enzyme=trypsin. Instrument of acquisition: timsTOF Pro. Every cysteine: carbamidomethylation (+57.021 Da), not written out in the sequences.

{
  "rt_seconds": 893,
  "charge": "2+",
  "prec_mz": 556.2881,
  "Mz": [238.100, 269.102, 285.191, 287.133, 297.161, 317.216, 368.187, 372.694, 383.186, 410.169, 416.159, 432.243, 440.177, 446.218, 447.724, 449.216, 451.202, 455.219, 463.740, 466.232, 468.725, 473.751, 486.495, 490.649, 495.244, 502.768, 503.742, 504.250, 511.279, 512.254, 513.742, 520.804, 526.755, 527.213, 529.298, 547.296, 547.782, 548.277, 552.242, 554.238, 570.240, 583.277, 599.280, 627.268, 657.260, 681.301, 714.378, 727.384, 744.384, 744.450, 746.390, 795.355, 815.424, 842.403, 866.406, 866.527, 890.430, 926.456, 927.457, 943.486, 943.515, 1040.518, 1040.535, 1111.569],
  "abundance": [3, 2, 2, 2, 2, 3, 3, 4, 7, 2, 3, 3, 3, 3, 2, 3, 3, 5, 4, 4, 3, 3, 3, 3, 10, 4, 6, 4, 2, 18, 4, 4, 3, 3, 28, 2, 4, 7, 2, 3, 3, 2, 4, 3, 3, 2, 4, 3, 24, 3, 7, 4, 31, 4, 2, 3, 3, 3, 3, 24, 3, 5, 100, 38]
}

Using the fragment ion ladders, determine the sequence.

Precursor m/z 556.2881, charge 2+, neutral mass 1110.562 Da.

y series, read from the C-terminus, starting from water plus a proton (19.018):
y? 317.216: +298.198 = a gap that this step does not resolve
y? 432.243: +115.027 = D
y? 529.298: +97.055 = P
y? 744.384: +215.086 = a mass that would fit N + T, or Q + S
y? 815.424: +71.040 = A
y? 943.486: +128.062 = Q
y? 1040.535: +97.049 = P
Remaining mass between the last y ion and MH+: 71.03 = A

b fragments, read from the N-terminus, starting with one proton (1.007):
b? 297.161: +296.154 = a gap that this step does not resolve
b? 368.187: +71.026 = A
b? 455.219: +87.032 = S
b? 583.277: +128.058 = Q
b? 795.355: +212.078 = a mass that would fit D + P
b? 866.406: +71.051 = A
Step from the final b ion to the whole peptide (MH+ - H2O): 227.15 = a mass that would fit A + R, or K + V

Combined: APQASQPDA{227.15}. These steps give only the mass of each gap.

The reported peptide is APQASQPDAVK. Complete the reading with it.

VK accounts for the 227.15 gap (calc. 227.163).
Whole peptide: calculated 1110.567 Da, measured 1110.562.

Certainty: 0.99
Assignments: y10 1040.54, prec 1111.57, y8 815.42, y5 529.30, y9 943.49, y7 744.38, y10-NH3++ 512.25, b5 455.22, b8 795.36, prec-NH3++ 547.78, y7++ 372.69, y9-NH3++ 463.74, y9-NH3 M+1 927.46, y9-NH3 926.46, b4 368.19, y4 432.24, y3 317.22, internal-QAS 287.13, prec-H2O++ 547.30, b6 583.28, b3 297.16, y5-H2O 511.28, b9 866.41